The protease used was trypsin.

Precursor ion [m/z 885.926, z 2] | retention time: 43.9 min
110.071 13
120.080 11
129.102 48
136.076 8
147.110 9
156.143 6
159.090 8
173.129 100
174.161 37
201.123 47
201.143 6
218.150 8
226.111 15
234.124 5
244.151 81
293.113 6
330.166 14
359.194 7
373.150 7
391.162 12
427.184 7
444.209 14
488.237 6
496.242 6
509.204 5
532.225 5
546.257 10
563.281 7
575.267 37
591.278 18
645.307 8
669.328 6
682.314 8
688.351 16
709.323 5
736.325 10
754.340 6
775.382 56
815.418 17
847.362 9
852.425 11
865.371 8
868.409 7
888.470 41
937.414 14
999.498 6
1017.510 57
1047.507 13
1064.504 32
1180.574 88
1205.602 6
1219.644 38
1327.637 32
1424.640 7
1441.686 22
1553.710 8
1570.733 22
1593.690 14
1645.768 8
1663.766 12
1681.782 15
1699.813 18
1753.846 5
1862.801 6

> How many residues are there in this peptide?
15 residues.

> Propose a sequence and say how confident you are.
{"TVENFYELSISEDPK": 0.99}

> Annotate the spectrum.
120.080 imm(F), 129.102 y(1)-H2O, 136.076 imm(Y), 173.129 a(2), 201.123 b(2), 293.113 internal YE, 330.166 b(3), 359.194 y(3), 373.150 internal ENF-H2O, 391.162 internal ENF, 427.184 b(4)-NH3, 444.209 b(4), 488.237 y(4), 563.281 a(5), 575.267 y(5), 591.278 b(5), 688.351 y(6), 736.325 b(6)-H2O, 754.340 b(6), 775.382 y(7), 865.371 b(7)-H2O, 888.470 y(8), 999.498 y(9)-H2O, 1017.510 y(9), 1180.574 y(10), 1327.637 y(11), 1441.686 y(12), 1553.710 y(13)-NH3, 1570.733 y(13)

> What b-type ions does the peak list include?
b2, b3, b4, b5 and b6.

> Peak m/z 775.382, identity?
What appears at m/z 775.382 is y(7), namely the last 7 residues (SISEDPK), charge 1+.

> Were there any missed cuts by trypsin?
No missed cleavages.